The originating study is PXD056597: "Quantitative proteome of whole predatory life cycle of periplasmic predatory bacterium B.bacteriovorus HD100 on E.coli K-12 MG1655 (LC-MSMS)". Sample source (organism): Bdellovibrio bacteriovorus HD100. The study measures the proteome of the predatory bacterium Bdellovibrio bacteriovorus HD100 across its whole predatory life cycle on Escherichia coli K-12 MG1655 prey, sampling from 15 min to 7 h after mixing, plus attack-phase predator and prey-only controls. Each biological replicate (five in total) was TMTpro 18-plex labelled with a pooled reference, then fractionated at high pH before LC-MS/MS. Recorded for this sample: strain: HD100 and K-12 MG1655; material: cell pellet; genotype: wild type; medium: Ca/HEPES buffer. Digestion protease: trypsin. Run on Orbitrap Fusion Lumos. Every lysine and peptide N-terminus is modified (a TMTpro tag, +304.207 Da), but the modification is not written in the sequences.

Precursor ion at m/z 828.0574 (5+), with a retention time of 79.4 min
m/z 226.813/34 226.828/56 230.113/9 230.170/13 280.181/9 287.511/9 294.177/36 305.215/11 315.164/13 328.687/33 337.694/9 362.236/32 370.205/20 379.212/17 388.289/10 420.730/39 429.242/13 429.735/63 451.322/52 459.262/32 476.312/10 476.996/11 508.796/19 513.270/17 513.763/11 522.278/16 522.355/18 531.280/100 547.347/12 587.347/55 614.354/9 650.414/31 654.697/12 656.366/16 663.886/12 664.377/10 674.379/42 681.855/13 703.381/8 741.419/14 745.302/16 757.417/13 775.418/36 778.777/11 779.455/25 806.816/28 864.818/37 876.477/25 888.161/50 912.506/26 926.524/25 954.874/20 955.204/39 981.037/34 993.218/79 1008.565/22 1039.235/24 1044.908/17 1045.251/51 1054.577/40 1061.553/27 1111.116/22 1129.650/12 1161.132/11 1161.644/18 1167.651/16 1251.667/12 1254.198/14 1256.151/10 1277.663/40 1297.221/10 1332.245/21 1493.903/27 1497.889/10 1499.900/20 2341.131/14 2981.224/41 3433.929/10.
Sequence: GPQSTTQGVNSLAGSILLFHNKPGDQTEGAAK
Conf.: 0.99
Calculated mass: 4135.2484 Da
Precursor error: +0.5 ppm
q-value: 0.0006
Protein match: TonB-dependent receptor (Bd1572, Q6MMQ4)
Neutral mass: 4135.251 Da
Ion assignments: {"451.322": "y(1) +K", "522.355": "y(2) +A", "650.414": "y(4) +GA", "779.455": "y(5) +E", "1008.565": "y(7) +QT", "1277.663": "y(10) +PGD", "912.506": "y(12)(2+) +NK", "981.037": "y(13)(2+) +H", "1054.577": "y(14)(2+) +F", "703.381": "y(14)(3+)", "1111.116": "y(15)(2+) +L", "1167.651": "y(16)(2+) +L", "778.777": "y(16)(3+)", "888.161": "y(20)(3+)", "954.874": "y(22)(3+) +SL", "1044.908": "y(25)(3+) +GVN", "362.236": "b(1) +G", "587.347": "b(3) +PQ", "674.379": "b(4) +S", "775.418": "b(5) +T", "876.477": "b(6) +T", "1061.553": "b(8) +QG", "656.366": "b(4)-18", "757.417": "b(5)-18", "315.164": "internal NSL", "305.215": "tag ion", "955.204": "y(22)(3+) 13C", "1045.251": "y(25)(3+) 13C"}